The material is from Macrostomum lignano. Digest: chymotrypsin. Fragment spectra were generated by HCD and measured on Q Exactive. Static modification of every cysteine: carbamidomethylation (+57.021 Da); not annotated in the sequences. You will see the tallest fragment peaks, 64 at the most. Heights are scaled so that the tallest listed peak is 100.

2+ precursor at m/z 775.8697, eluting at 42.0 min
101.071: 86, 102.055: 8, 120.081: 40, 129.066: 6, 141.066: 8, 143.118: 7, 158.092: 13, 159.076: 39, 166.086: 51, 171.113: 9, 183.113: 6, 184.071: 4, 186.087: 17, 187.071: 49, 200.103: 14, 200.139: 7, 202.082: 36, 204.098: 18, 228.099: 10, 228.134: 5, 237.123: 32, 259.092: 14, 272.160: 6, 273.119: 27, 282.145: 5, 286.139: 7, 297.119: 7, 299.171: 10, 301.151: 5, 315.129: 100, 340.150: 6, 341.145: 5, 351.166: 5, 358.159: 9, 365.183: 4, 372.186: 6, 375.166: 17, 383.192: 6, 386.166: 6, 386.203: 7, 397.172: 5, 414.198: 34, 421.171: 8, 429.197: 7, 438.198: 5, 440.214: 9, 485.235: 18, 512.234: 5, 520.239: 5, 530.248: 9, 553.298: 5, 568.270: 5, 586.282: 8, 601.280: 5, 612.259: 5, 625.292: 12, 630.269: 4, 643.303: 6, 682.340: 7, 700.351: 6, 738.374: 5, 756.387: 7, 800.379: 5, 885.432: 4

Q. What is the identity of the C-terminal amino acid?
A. F, phenylalanine.

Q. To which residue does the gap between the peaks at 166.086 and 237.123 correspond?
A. The observed gap, 71.037, agrees with the residue mass of alanine (A), 71.037.

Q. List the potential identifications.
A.
- DAQVATGIEEVSNAF, probability 99%

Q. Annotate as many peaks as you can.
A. 166.086 (y(1) +F) | 237.123 (y(2) +A) | 351.166 (y(3) +N) | 438.198 (y(4) +S) | 187.071 (b(2) +DA) | 315.129 (b(3) +Q) | 414.198 (b(4) +V) | 485.235 (b(5) +A) | 586.282 (b(6) +T) | 643.303 (b(7) +G) | 756.387 (b(8) +I) | 885.432 (b(9) +E) | 421.171 (y(4)-NH3) | 520.239 (y(5)-NH3) | 297.119 (b(3)-H2O) | 397.172 (b(4)-NH3) | 568.270 (b(6)-H2O) | 625.292 (b(7)-H2O) | 738.374 (b(8)-H2O) | 159.076 (a(2)) | 386.203 (a(4)) | 143.118 (internal VA-CO) | 158.092 (internal NA-CO) | 171.113 (internal VA) | 184.071 (internal SN-H2O) | 186.087 (internal NA) | 200.103 (internal AQ) | 200.139 (internal QV-CO) | 202.082 (internal SN) | 228.134 (internal QV) | 259.092 (internal EE) | 272.160 (internal VAT) | 273.119 (internal SNA) | 299.171 (internal AQV) | 301.151 (internal VSN) | 340.150 (internal EEV-H2O) | 358.159 (internal EEV) | 372.186 (internal VSNA) | 429.197 (internal GIEE) | 101.071 (immonium Q) | 102.055 (immonium E) | 120.081 (immonium F)